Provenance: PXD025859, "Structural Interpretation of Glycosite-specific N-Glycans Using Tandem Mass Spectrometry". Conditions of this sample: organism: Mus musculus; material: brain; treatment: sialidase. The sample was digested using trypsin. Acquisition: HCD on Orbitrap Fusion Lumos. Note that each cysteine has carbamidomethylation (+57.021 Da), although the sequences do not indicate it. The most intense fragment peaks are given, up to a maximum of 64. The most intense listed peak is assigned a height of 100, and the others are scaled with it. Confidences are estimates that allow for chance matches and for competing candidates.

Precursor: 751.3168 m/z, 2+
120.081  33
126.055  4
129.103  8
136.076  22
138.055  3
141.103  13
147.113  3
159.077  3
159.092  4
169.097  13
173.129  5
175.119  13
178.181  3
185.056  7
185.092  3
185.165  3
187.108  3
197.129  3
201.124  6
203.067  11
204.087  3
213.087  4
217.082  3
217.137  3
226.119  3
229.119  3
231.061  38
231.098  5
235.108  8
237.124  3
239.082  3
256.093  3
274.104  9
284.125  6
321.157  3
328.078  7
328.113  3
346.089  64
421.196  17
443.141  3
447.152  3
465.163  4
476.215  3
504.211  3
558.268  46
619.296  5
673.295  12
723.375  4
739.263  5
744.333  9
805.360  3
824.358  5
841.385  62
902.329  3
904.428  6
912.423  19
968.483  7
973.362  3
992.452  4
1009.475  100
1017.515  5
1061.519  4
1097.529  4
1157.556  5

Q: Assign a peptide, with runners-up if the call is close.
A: DDDFPAPADGYYR
P(correct): 0.99
Not ruled out: n/a

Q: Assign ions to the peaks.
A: 175.119 is y1; 558.268 is y4; 673.295 is y5; 744.333 is y6; 841.385 is y7; 421.196 is y7 2+; 912.423 is y8; 1009.475 is y9; 231.061 is b2; 346.089 is b3; 321.157 is y2-NH3; 824.358 is y7-NH3; 992.452 is y9-NH3; 328.078 is b3-H2O; 203.067 is a2; 141.103 is int. PA-CO; 169.097 is int. PA; 284.125 is int. PAD; 504.211 is int. PADGY; 120.081 is imm(F); 136.076 is imm(Y)

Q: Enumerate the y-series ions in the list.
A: y1, y4, y5, y6, y7, y8 and y9.

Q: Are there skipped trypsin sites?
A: Missed sites: 0.